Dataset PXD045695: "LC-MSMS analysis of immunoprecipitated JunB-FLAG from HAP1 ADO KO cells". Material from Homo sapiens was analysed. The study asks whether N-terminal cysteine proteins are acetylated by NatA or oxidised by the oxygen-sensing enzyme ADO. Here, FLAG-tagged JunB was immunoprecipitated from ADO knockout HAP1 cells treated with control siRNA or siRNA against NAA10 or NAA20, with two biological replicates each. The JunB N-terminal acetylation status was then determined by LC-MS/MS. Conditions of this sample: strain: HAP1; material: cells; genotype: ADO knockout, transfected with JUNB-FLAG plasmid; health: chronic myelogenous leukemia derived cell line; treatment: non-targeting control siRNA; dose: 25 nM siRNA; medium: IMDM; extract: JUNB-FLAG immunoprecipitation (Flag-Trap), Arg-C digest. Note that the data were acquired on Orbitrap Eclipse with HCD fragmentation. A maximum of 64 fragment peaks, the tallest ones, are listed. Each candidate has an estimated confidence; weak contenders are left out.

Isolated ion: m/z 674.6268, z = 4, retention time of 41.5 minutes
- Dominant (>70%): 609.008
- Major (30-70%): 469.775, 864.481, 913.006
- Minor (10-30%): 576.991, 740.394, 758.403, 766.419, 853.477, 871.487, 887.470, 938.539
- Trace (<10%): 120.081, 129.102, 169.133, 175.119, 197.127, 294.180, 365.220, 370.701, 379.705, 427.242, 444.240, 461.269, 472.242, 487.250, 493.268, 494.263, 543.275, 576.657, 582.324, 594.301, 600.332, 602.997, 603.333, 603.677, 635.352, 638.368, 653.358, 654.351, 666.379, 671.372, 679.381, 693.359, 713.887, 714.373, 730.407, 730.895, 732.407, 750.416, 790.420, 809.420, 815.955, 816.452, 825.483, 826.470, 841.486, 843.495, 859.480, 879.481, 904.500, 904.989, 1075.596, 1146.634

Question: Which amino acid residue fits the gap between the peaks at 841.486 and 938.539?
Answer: With a residue mass of 97.053, proline (P) matches the gap of 97.053.

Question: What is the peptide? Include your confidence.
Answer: KADTALASIPPVAEGKAHPPTQILNR
Conf.: near certain
Next best: -

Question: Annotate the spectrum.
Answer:
ion	m/z
y17+++	609.008
y17++	913.006
y16++	864.481
y8++	469.775
y8+	938.539
b9+	871.487
b8+	758.403
b8-H2O+	740.394
b9-H2O+	853.477
y14++	766.419
y16+++ M+1	576.991
y16+++	576.657
b7+	671.372
y15++ M+1	816.452
y7+	841.486
b6+	600.332
y12++	666.379
b5+	487.250
a9+	843.495
b8-H2O++	370.701
y9+	1075.596
y15++	815.955
y17-NH3++	904.500
y10+	1146.634
y13++	730.895
b6-H2O+	582.324
internal-PPV	294.180
a8+	730.407
b9-H2O++	427.242
internal-PPVAE	494.263
y1+	175.119
b8++	379.705
b7-H2O+	653.358
internal-PPVA	365.220
b7-NH3+	654.351
b18++	879.481
internal-PV-CO	169.133
internal-PV	197.127

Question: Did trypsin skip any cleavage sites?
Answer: No cut occurred after K1 and K16, so the count is 2.